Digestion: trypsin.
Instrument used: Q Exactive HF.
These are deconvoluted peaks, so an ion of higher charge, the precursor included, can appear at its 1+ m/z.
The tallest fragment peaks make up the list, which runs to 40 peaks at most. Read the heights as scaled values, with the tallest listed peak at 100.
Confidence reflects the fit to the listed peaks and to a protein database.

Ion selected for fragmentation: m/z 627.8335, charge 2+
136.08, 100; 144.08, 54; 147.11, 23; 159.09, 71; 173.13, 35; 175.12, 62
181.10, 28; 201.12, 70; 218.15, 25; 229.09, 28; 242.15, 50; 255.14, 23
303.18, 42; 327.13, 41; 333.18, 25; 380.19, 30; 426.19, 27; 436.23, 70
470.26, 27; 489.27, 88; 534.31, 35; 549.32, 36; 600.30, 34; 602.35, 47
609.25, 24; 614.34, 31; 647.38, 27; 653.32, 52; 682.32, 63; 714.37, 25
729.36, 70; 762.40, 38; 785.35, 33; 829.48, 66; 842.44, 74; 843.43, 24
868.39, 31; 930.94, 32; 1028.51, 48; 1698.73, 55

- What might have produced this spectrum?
  1. (pyro)-QNTVNLIGVDAK	90%

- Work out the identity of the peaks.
  147.11 -> y1, 201.12 -> y2-NH3, 218.15 -> y2, 327.13 -> b3, 333.18 -> y3, 426.19 -> b4, 489.27 -> y5, 602.35 -> y6, 653.32 -> b6, 829.48 -> y8